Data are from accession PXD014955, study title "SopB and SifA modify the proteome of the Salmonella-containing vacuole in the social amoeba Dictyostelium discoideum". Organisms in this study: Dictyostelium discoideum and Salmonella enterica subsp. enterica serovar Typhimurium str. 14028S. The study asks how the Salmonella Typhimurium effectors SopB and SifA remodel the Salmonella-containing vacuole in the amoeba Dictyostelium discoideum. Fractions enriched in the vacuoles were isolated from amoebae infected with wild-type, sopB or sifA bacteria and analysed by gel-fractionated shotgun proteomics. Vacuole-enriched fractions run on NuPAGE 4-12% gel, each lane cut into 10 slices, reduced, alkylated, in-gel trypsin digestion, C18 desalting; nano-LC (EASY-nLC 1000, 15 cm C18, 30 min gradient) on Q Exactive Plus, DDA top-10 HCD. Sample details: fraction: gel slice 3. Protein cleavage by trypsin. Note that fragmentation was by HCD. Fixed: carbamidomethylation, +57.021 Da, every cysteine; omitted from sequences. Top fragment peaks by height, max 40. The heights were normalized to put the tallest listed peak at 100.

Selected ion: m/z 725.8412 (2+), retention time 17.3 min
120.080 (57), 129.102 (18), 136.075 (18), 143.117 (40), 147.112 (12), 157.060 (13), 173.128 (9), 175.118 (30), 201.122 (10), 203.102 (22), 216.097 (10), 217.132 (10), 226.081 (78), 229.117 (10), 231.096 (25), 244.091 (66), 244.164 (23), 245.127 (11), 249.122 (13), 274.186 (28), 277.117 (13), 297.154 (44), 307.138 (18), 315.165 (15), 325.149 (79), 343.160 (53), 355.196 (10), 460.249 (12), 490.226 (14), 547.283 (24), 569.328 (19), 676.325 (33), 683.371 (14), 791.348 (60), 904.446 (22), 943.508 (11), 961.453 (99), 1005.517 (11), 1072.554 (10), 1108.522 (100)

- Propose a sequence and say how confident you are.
  [+27.9949]-QSVFGLDESGEVR (prob. 90%)

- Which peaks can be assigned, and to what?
  - 175.118: y1
- 274.186: y2
- 460.249: y4
- 547.283: y5
- 676.325: y6
- 791.348: y7
- 961.453: y9
- 1108.522: y10
- 157.060: b1
- 244.091: b2
- 343.160: b3
- 490.226: b4
- 226.081: b2-H2O
- 325.149: b3-H2O
- 216.097: a2
- 315.165: a3
- 201.122: internal LD-CO
- 229.117: internal LD
- 120.080: F immonium

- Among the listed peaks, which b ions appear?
  b1, b2, b3 and b4.

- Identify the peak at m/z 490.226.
  It is b4 at m/z 490.226: the first 4 residues (QSVF), charge 1+.

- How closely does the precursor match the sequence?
  Calculated m/z: 725.8441; error: -4.0 ppm.